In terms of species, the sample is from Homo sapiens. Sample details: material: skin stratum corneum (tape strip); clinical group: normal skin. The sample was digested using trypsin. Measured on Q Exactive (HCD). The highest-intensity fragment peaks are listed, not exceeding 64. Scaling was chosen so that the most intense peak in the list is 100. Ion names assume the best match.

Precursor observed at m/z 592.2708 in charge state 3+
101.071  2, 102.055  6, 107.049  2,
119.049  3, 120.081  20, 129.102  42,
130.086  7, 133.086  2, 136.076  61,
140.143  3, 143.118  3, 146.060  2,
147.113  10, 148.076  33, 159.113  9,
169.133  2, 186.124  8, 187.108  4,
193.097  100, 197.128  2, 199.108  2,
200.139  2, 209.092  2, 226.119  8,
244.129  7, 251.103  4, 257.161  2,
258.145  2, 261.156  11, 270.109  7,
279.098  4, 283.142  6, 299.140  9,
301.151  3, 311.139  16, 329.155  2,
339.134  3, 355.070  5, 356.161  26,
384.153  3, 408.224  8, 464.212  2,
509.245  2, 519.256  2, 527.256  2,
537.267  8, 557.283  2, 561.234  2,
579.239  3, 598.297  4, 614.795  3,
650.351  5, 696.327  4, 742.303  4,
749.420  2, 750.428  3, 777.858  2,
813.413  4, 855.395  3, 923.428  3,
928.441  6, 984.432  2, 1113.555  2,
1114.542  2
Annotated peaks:
102.06 Imm-E
120.08 Imm-F
129.10 y1-18
130.09 y1-17
136.08 Imm-Y
147.11 y1
186.12 GK internal
193.10 a1
244.13 y2-17
251.10 YD-28 internal
261.16 y2
279.10 YD internal
301.15 DGK internal
356.16 a2
384.15 b2
408.22 y3
464.21 YDGK internal
519.26 y4-18
537.27 y4
557.28 y9(2+)
614.80 y10(2+)
650.35 y5
696.33 y11(2+)
777.86 y12(2+)
813.41 y6
928.44 y7
1113.56 y9
Peptide call: (+57.02)-YYYDGKDYIEFNK
Match confidence: fairly confident
Elemental formula: C84H111N17O26
Monoisotopic mass: 1773.7886 Da
Precursor error: +1.1 ppm
Intensity explained: 69%
Protein match: Zinc-alpha-2-glycoprotein (AZGP1, P25311)
Location: 137-149